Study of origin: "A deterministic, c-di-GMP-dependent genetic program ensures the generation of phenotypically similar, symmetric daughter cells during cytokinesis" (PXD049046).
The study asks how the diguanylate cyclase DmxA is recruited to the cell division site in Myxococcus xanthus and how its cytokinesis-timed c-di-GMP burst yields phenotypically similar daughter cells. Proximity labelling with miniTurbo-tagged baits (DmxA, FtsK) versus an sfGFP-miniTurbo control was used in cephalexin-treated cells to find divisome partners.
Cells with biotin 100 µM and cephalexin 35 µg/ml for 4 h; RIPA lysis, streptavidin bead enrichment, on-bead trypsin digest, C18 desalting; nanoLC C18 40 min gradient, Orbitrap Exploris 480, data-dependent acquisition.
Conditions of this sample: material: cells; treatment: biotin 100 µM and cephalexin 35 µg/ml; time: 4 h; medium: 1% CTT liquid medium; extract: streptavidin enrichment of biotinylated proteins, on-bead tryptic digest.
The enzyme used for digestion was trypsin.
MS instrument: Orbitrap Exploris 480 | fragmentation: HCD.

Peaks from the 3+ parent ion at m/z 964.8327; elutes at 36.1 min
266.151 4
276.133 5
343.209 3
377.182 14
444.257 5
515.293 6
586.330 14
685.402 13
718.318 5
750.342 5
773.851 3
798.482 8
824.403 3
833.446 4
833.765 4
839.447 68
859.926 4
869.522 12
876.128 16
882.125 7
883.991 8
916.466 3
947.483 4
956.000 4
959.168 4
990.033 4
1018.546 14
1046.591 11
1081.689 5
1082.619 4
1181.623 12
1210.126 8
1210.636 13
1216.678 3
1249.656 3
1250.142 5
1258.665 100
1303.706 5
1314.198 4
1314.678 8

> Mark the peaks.
343.209 y3 +PAR | 444.257 y4 +T | 515.293 y5 +A | 586.330 y6 +A | 685.402 y7 +V | 798.482 y8 +L | 869.522 y9 +A | 1081.689 y11 +LV | 883.991 y17(2+) | 990.033 y19(2+) +PD | 1018.546 y20(2+) +G | 1181.623 y23(2+) +PTQ | 1210.126 y24(2+) +G | 1258.665 y25(2+) +P | 839.447 y25(3+) | 882.125 y26(3+) +Q | 377.182 b3 +TFQ | 1249.656 y25-18(2+) | 1250.142 y25-17(2+) | 959.168 parent-17(3+) | 276.133 internal FQ | 1210.636 y24(2+) isotope

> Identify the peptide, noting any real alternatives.
TFQPGPTQGPDGERVEDLVALVAATPAR - 0.99